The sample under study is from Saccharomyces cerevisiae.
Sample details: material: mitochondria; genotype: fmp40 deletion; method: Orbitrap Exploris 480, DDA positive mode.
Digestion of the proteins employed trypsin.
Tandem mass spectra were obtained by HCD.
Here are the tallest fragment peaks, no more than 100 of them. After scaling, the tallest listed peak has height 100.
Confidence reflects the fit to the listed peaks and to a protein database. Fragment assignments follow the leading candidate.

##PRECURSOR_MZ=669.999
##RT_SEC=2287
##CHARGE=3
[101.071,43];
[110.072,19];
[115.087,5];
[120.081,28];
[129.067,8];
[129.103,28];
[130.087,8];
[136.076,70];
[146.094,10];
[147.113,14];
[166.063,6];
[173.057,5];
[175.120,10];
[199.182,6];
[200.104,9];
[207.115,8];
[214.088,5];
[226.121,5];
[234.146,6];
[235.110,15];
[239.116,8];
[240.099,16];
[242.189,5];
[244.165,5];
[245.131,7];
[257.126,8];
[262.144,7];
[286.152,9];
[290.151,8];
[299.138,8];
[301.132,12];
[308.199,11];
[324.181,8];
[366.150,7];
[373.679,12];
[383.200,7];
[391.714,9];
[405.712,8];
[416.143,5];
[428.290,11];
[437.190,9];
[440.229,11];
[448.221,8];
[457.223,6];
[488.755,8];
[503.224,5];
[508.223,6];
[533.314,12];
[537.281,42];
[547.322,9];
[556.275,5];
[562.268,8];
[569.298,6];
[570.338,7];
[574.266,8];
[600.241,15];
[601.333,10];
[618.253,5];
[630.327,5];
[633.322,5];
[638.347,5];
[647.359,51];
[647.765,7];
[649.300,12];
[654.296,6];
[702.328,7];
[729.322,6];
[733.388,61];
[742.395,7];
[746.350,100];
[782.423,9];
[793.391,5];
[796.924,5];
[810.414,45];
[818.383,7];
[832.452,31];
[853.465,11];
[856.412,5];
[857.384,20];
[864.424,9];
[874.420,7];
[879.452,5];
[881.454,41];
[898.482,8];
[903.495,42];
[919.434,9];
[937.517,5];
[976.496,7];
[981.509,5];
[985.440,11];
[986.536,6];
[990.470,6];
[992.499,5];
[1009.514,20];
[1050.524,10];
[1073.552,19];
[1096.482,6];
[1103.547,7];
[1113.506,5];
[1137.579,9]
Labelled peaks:
* 175.120 = y1 +R
* 570.338 = y5
* 742.395 = y7 +GD
* 879.452 = y8 +H
* 440.229 = y8++
* 976.496 = y9 +P
* 488.755 = y9++
* 1073.552 = y10 +P
* 537.281 = y10++
* 601.333 = y11++ +K
* 796.924 = y14++ +FML
* 173.057 = b2 +DG
* 416.143 = b4 +NE
* 286.152 = y2-NH3
* 383.200 = y3-NH3
* 556.275 = b10-H2O++
* 101.071 = imm(Q)
* 110.072 = imm(H)
* 120.081 = imm(F)
Sequence: DGNEFMLKPPHGDGLPQR
P(correct): 99%
Mods: none; Source protein: Aconitate hydratase, mitochondrial (ACO1, P19414); Residues: 515-532; Organism: Saccharomyces cerevisiae; Measured neutral mass: 2006.975 Da; Order not shown by the fragments: D1-G2, N3-E4, F5-L7, G12-D13, G14-Q17
Probably co-isolated: PPLPQNYAQQQPSNWDK, charge 3, m/z 671.00; its peaks: y1 147.113, b3 308.199, y3 448.221, b5 533.314, y4 562.268, y5 649.300, y6 746.350, b7 810.414, b8 881.454, b9 1009.514, b10 1137.579